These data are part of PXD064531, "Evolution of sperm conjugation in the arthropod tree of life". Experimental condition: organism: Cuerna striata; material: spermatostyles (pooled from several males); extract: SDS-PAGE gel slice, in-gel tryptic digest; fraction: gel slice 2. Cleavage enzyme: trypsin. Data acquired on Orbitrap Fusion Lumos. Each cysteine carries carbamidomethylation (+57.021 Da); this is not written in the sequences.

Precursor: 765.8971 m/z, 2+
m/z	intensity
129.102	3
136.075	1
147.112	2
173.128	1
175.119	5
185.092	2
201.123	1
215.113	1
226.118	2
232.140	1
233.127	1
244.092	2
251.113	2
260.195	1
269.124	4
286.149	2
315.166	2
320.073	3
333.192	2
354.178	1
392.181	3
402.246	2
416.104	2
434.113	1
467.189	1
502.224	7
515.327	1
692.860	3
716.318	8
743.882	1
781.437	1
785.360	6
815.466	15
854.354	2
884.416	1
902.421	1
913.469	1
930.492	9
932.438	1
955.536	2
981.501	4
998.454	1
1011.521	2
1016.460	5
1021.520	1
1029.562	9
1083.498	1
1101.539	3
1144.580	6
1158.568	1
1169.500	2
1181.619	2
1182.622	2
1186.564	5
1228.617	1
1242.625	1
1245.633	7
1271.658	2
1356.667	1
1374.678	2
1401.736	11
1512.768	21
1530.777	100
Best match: ERTDVDVSNLGIGR [99%]
Modifications: none
Molecular formula: C62H107N21O24
Matched intensity: 71%
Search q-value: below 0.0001
Protein: Cytosol aminopeptidase (g.23098, A0A1B6G7K8)
Residues: 430-443
Peak identities:
175.119 → y1
215.113 → y2-NH3
232.140 → y2
269.124 → b2-NH3
286.149 → b2
315.166 → SNL internal
402.246 → y4
502.224 → b4
515.327 → y5
692.860 → y13-NH3^2+
716.318 → b6
815.466 → y8
884.416 → b8-H2O
902.421 → b8
913.469 → y9-NH3
930.492 → y9
998.454 → b9-H2O
1016.460 → b9
1029.562 → y10
1144.580 → y11
1158.568 → a11
1186.564 → b11
1228.617 → y12-NH3
1245.633 → y12
1356.667 → b13
1401.736 → y13
1530.777 → prec